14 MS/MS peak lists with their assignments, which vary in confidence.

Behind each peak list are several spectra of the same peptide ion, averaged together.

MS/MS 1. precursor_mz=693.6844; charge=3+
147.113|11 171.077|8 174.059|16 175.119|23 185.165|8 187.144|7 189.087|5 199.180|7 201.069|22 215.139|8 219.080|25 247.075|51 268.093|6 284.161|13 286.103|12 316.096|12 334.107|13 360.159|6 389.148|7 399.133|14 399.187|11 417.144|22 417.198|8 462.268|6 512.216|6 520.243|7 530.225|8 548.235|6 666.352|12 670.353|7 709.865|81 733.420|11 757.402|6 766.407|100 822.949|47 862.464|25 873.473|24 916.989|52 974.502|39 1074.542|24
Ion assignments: [(175.119, "y1"), (462.268, "y4"), (733.420, "y7"), (862.464, "y8"), (1074.542, "y10"), (666.352, "y12(2+)"), (709.865, "y13(2+)"), (766.407, "y14(2+)"), (822.949, "y15(2+)"), (873.473, "y16(2+)"), (916.989, "y17(2+)"), (974.502, "y18(2+)"), (247.075, "b2"), (334.107, "b3"), (548.235, "b5"), (757.402, "y14-18(2+)"), (316.096, "b3-18"), (417.144, "b4-18"), (530.225, "b5-18"), (219.080, "a2"), (520.243, "a5"), (171.077, "internal-ST-18"), (187.144, "internal-TL-28"), (189.087, "internal-ST"), (215.139, "internal-TL"), (417.198, "internal-DSTL")]
Shortlist: {"MDSTLISTRPDEGTLSLSR": "99%"}

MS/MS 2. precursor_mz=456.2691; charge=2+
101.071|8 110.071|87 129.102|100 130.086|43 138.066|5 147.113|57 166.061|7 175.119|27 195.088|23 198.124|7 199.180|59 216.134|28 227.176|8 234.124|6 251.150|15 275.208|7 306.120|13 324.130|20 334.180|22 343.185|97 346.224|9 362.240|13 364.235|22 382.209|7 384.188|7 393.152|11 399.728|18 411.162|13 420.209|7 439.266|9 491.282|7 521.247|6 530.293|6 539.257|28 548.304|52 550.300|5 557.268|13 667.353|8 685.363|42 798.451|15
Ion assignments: [(147.113, "y1"), (275.208, "y2"), (362.240, "y3"), (491.282, "y4"), (548.304, "y5"), (685.363, "y6"), (343.185, "y6(2+)"), (798.451, "y7"), (399.728, "y7(2+)"), (227.176, "b2"), (364.235, "b3"), (550.300, "b5"), (129.102, "y1-18"), (130.086, "y1-17"), (530.293, "y5-18"), (667.353, "y6-18"), (334.180, "y6-18(2+)"), (346.224, "b3-18"), (199.180, "a2"), (195.088, "internal-HG"), (198.124, "internal-SK-18"), (216.134, "internal-SK"), (251.150, "internal-LH"), (306.120, "internal-HGE-18"), (324.130, "internal-HGE"), (411.162, "internal-HGES"), (110.071, "imm H")]
Shortlist: {"LLHGESKK": "99%"}

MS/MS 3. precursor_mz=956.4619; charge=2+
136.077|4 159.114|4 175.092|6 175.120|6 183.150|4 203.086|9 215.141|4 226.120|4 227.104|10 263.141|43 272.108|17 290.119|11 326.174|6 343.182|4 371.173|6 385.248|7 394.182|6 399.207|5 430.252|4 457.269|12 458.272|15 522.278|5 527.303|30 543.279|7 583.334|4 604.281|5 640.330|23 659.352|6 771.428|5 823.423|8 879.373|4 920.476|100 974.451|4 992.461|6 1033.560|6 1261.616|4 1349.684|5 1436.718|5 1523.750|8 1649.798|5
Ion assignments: [(263.141, "y2"), (394.182, "y3"), (522.278, "y4"), (823.423, "y7"), (920.476, "y8"), (1033.560, "y9"), (1349.684, "y12"), (1436.718, "y13"), (1523.750, "y14"), (203.086, "b2"), (290.119, "b3"), (879.373, "b9"), (992.461, "b10"), (1649.798, "b16"), (272.108, "b3-18"), (371.173, "b4-18"), (974.451, "b10-18"), (175.092, "a2"), (399.207, "internal-PPGF"), (430.252, "internal-PGFK"), (527.303, "internal-PPGFK")]
Shortlist: {"MASVSSGMQLPPGFKMPF": "99%"}

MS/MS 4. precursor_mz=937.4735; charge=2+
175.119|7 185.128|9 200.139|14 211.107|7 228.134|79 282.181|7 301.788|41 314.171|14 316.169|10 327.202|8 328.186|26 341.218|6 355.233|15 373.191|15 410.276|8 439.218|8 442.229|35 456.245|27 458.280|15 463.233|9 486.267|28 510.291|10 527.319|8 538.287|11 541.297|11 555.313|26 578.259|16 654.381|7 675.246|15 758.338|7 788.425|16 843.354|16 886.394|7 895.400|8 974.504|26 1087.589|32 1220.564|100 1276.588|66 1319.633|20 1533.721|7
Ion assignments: [(463.233, "y4"), (578.259, "y5"), (895.400, "y8"), (1220.564, "y11"), (1319.633, "y12"), (1533.721, "y14"), (228.134, "b2"), (341.218, "b3"), (456.245, "b4"), (555.313, "b5"), (654.381, "b6"), (211.107, "b2-17"), (439.218, "b4-17"), (538.287, "b5-17"), (200.139, "a2"), (527.319, "a5"), (314.171, "internal-DVV"), (328.186, "internal-IDV"), (442.229, "internal-NIDV")]
Shortlist: {"LNIDVVPVESMVDQMGK": "99%"}

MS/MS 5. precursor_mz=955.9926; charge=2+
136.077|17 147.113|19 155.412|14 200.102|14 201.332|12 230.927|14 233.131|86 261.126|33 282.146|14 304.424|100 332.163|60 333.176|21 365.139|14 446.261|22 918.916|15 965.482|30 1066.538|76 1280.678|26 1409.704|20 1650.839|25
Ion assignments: [(147.113, "y1"), (333.176, "y3"), (446.261, "y4"), (965.482, "y9"), (1066.538, "y10"), (1280.678, "y12"), (1409.704, "y13"), (1650.839, "y16"), (261.126, "b2"), (332.163, "b3"), (233.131, "a2")]
Shortlist: {"M(+15.99)IAGLETITSGDLFIGEK": "99%"}

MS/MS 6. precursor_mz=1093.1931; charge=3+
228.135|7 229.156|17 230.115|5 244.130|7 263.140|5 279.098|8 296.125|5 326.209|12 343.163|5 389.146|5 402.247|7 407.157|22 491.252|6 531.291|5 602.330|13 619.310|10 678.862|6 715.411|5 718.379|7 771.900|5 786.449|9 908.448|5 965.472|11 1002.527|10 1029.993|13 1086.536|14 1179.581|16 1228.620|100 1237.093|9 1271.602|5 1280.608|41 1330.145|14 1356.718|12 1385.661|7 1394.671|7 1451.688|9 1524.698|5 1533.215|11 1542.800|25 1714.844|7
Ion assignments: [(402.247, "y3"), (531.291, "y4"), (602.330, "y5"), (715.411, "y6"), (786.449, "y7"), (1002.527, "y9"), (1228.620, "y11"), (1356.718, "y12"), (678.862, "y12(2+)"), (1542.800, "y13"), (771.900, "y13(2+)"), (1714.844, "y15"), (908.448, "y16(2+)"), (965.472, "y17(2+)"), (1029.993, "y18(2+)"), (1086.536, "y19(2+)"), (1179.581, "y20(2+)"), (1237.093, "y21(2+)"), (1280.608, "y22(2+)"), (1330.145, "y23(2+)"), (1451.688, "y25(2+)"), (1533.215, "y26(2+)"), (491.252, "b4"), (619.310, "b5"), (718.379, "b6"), (1271.602, "y22-18(2+)"), (1385.661, "y24-17(2+)"), (1524.698, "y26-17(2+)"), (228.135, "internal-QV"), (263.140, "internal-VY"), (279.098, "internal-YD"), (343.163, "internal-DQV"), (389.146, "internal-SDW"), (407.157, "internal-YDQ")]
Shortlist: {"LVYDQVSDWLENTGDWKPESEAIAEQVR": "99%"}

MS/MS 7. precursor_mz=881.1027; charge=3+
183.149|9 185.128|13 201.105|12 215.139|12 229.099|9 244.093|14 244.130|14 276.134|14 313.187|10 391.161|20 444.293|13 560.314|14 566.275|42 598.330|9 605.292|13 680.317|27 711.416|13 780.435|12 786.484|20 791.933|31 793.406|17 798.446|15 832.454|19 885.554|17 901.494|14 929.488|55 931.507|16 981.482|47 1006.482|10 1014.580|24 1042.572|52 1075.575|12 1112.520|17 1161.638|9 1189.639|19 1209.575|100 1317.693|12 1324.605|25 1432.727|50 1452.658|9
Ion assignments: [(566.275, "y4"), (680.317, "y5"), (793.406, "y6"), (981.482, "y8"), (1112.520, "y9"), (1209.575, "y10"), (605.292, "y10(2+)"), (1324.605, "y11"), (1452.658, "y12"), (598.330, "b5"), (711.416, "b6"), (798.446, "b7"), (929.488, "b8"), (1042.572, "b9"), (1189.639, "b10"), (1317.693, "b11"), (1432.727, "b12"), (780.435, "b7-18"), (901.494, "a8"), (1014.580, "a9"), (1161.638, "a10"), (201.105, "internal-PM-28"), (229.099, "internal-PM"), (244.093, "internal-QD"), (276.134, "internal-FQ"), (391.161, "internal-FQD")]
Shortlist: {"LRAEQISMIFQDPMTSLNPYMR": "99%"}

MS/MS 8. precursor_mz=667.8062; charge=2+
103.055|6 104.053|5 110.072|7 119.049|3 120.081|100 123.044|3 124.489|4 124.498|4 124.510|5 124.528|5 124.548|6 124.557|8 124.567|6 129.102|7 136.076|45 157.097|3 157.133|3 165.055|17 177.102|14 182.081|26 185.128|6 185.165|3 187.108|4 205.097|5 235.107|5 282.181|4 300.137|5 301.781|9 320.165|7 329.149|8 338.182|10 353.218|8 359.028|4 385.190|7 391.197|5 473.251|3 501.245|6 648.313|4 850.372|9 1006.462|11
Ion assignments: [(182.081, "y1"), (329.149, "y2"), (338.182, "b3"), (501.245, "b4"), (648.313, "b5"), (850.372, "b7"), (1006.462, "b9"), (473.251, "a4"), (129.102, "internal-VG-28"), (157.097, "internal-VG"), (177.102, "internal-GF-28"), (205.097, "internal-GF"), (235.107, "internal-FS"), (110.072, "imm H"), (120.081, "imm F"), (136.076, "imm Y")]
Shortlist: {"LSHYFSDVGFY": "99%"}

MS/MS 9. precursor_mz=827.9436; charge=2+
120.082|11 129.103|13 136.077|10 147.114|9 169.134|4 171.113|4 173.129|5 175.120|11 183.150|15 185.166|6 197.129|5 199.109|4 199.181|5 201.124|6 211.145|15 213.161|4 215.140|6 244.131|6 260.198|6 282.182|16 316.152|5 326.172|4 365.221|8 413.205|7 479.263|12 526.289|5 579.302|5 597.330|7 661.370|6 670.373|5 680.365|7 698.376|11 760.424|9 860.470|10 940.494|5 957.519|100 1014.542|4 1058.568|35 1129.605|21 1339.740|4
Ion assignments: [(175.120, "y1"), (860.470, "y8"), (957.519, "y9"), (479.263, "y9(2+)"), (1058.568, "y10"), (1129.605, "y11"), (1339.740, "y13"), (670.373, "y13(2+)"), (201.124, "b2"), (316.152, "b3"), (413.205, "b4"), (526.289, "b5"), (597.330, "b6"), (698.376, "b7"), (940.494, "y9-17"), (661.370, "y13-18(2+)"), (680.365, "b7-18"), (173.129, "a2"), (171.113, "internal-TP-28"), (183.150, "internal-PL-28"), (199.109, "internal-TP"), (211.145, "internal-PL"), (282.182, "internal-PLA"), (326.172, "internal-DPL"), (136.077, "imm Y")]
Shortlist: {"LSDPLATPPLASGPYR": "99%"}

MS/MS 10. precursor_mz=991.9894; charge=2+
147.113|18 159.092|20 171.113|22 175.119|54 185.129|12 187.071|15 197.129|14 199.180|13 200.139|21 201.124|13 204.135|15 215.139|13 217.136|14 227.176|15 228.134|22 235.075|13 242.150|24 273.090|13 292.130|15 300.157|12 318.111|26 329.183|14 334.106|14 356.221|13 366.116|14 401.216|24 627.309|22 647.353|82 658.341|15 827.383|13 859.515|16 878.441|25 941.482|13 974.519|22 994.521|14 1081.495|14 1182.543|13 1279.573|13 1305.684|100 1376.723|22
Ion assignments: [(175.119, "y1"), (647.353, "y5"), (1305.684, "y11"), (1376.723, "y12"), (242.150, "b2"), (329.183, "b3"), (366.116, "internal-SMM(+15.99)")]
Shortlist: {"LQSMM(+15.99)APFSDLVPEVFR": "60%", "LQSM(+15.99)MAPFSDLVPEVFR": "40%"}

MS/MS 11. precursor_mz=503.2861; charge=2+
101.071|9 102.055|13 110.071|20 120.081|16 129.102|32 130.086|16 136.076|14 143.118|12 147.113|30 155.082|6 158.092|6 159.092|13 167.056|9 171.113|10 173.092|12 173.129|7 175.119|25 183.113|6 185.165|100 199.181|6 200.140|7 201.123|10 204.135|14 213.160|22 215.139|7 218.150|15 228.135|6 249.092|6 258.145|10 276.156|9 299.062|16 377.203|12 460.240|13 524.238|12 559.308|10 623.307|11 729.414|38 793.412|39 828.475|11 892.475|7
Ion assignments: [(147.113, "y1"), (276.156, "y2"), (377.203, "y3"), (524.238, "y4"), (623.307, "y5"), (793.412, "y7"), (892.475, "y8"), (213.160, "b2"), (129.102, "y1-18"), (130.086, "y1-17"), (258.145, "y2-18"), (460.240, "y4-64"), (559.308, "y5-64"), (729.414, "y7-64"), (828.475, "y8-64"), (185.165, "a2"), (143.118, "internal-GL-28"), (171.113, "internal-GL"), (249.092, "internal-M(+15.99)T"), (102.055, "imm E")]
Shortlist: {"LVGLVM(+15.99)TEK": "99%"}

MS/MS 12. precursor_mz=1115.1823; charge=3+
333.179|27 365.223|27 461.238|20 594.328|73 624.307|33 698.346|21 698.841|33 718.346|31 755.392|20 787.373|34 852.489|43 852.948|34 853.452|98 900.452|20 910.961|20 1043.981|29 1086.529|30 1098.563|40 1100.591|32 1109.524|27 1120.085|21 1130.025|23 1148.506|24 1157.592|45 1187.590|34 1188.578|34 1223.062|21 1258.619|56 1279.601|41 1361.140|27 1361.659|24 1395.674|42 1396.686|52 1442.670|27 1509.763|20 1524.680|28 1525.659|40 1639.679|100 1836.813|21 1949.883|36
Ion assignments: [(333.179, "y3"), (461.238, "y4"), (624.307, "y5"), (787.373, "y6"), (900.452, "y7"), (1086.529, "y8"), (1187.590, "y9"), (1258.619, "y10"), (1395.674, "y11"), (698.346, "y11(2+)"), (852.948, "y14(2+)"), (1148.506, "b10"), (1524.680, "b13"), (1639.679, "b14"), (1109.524, "parent-17(3+)"), (698.841, "y11(2+) 13C"), (1188.578, "y9 13C"), (1396.686, "y11 13C"), (1525.659, "b13 13C")]
Shortlist: {"MDRDQTNSSLFNDDPVLHATWLYYQEGK": "90%"}

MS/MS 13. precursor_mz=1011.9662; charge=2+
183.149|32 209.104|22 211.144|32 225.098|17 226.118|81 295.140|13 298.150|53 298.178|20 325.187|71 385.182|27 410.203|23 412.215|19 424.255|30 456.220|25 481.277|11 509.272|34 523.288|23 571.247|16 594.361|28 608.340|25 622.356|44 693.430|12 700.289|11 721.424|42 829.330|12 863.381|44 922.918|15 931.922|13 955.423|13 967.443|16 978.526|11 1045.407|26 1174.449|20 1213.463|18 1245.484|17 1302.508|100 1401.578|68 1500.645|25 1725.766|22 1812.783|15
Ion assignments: [(298.150, "y3"), (385.182, "y4"), (456.220, "y5"), (571.247, "y6"), (700.289, "y7"), (829.330, "y8"), (1045.407, "y10"), (1174.449, "y11"), (1245.484, "y12"), (1302.508, "y13"), (1401.578, "y14"), (1500.645, "y15"), (863.381, "y17(2+)"), (1812.783, "y18"), (955.423, "y19(2+)"), (211.144, "b2"), (298.178, "b3"), (523.288, "b5"), (622.356, "b6"), (721.424, "b7"), (978.526, "b10"), (1725.766, "b17"), (931.922, "b18(2+)"), (967.443, "b19(2+)"), (922.918, "b18-18(2+)"), (183.149, "a2"), (594.361, "a6"), (693.430, "a7"), (209.104, "internal-HA"), (225.098, "internal-SH"), (226.118, "internal-PQ"), (325.187, "internal-PQV"), (410.203, "internal-PSPQ"), (412.215, "internal-SPQV"), (424.255, "internal-PQVV"), (481.277, "internal-PQVVG"), (509.272, "internal-PSPQV"), (608.340, "internal-PSPQVV")]
Shortlist: {"LPSPQVVGAESEEEDASHAA": "99%"}

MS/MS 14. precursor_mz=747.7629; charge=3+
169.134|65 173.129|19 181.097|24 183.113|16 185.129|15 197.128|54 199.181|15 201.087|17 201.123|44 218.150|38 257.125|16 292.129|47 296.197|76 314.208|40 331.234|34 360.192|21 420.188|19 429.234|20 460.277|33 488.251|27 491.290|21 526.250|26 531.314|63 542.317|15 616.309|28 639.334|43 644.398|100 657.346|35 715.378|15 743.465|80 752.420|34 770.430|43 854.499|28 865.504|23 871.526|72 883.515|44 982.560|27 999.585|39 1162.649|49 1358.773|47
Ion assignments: [(218.150, "y2"), (331.234, "y3"), (460.277, "y4"), (531.314, "y5"), (644.398, "y6"), (743.465, "y7"), (871.526, "y8"), (999.585, "y9"), (1162.649, "y10"), (1358.773, "y12"), (201.123, "b2"), (314.208, "b3"), (542.317, "b5"), (657.346, "b6"), (770.430, "b7"), (883.515, "b8"), (854.499, "y8-17"), (982.560, "y9-17"), (491.290, "y9-18(2+)"), (183.113, "b2-18"), (296.197, "b3-18"), (639.334, "b6-18"), (752.420, "b7-18"), (865.504, "b8-18"), (173.129, "a2"), (169.134, "internal-PV-28"), (185.129, "internal-LA"), (197.128, "internal-PV"), (201.087, "internal-AE"), (257.125, "internal-QQ"), (292.129, "internal-YQ"), (360.192, "internal-PVY"), (420.188, "internal-YQQ"), (429.234, "internal-SLLN(+0.98)"), (488.251, "internal-PVYQ"), (616.309, "internal-PVYQQ"), (715.378, "internal-PVYQQV")]
Shortlist: {"LSLLN(+0.98)DILPVYQQVLAELAK": "99%"}

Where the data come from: The sample was obtained from Escherichia coli. Fragmented by HCD.